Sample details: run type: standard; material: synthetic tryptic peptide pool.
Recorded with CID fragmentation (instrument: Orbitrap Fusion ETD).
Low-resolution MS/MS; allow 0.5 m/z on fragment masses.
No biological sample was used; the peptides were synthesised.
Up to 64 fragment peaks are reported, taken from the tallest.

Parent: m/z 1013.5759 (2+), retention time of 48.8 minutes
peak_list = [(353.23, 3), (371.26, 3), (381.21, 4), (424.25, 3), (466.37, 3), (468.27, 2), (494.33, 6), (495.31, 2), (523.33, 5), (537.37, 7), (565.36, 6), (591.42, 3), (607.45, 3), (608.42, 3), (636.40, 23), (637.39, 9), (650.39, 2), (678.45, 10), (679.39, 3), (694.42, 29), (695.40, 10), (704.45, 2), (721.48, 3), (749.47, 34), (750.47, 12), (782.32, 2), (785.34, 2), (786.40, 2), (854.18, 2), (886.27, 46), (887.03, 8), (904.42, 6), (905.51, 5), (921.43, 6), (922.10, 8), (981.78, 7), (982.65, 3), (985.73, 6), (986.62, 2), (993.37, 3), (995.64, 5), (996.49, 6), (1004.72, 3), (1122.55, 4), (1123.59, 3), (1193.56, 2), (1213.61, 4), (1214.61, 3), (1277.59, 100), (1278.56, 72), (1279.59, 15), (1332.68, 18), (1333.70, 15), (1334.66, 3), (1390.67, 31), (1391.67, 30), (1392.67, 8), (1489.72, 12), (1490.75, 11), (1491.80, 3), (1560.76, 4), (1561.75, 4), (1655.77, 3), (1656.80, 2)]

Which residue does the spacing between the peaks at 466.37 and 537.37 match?
Subtraction gives 71.00, which matches the residue mass of alanine (A) (71.04).

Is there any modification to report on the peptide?
Yes, the following: oxidation on M10.

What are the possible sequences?
LAAPLAVLPM[+15.9949]EPLPPEPVR
Probability: 99%

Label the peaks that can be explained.
y3 at 371.26 | b5 at 466.37 | b6 at 537.37 | b7 at 636.40 | b7 13C at 637.39 | y6 at 694.42 | y6 13C at 695.40 | a8 at 721.48 | b8 at 749.47 | b8 13C at 750.47 | y16^2 at 886.27 | y8 at 904.42 | y17^2 at 921.43 | prec-18^2 at 1004.72 | b11 at 1122.55 | b11 13C at 1123.59 | y11 at 1277.59 | y11 13C at 1278.56 | b13 at 1332.68 | b13 13C at 1333.70 | y12 at 1390.67 | y12 13C at 1391.67 | y13 at 1489.72 | y13 13C at 1490.75 | y14 at 1560.76 | y14 13C at 1561.75 | b16 at 1655.77

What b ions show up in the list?
b5, b6, b7, b8, b11, b13 and b16.

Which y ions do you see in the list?
y3, y6, y8, y11, y12, y13, y14, y16 and y17.

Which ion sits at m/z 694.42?
m/z 694.42 is assigned as y6, that is, the last 6 residues (PPEPVR), charge 1+.